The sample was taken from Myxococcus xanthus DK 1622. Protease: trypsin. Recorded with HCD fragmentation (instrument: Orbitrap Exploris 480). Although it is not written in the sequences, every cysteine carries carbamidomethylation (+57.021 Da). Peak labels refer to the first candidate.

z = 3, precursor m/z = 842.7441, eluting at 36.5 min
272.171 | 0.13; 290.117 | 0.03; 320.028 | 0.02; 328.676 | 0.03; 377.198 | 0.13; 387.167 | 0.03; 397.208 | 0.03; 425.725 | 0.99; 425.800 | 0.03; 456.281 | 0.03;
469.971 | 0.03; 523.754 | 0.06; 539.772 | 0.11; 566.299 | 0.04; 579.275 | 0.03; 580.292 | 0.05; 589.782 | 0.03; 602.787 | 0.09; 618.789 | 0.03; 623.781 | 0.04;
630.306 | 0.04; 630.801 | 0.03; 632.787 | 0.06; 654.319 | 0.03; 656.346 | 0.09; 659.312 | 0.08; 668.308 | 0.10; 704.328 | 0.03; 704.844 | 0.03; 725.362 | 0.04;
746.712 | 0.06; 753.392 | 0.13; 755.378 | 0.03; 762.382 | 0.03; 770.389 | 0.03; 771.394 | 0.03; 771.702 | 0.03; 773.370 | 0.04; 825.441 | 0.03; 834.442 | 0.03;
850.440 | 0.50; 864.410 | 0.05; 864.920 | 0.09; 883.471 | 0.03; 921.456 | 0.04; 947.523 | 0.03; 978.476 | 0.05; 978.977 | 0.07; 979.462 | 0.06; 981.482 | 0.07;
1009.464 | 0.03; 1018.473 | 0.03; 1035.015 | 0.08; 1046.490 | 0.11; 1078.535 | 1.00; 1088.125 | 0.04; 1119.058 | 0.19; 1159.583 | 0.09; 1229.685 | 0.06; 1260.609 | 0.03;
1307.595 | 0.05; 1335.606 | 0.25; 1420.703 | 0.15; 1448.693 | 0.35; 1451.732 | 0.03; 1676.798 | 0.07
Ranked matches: not identified
Observed mass: 2525.210 Da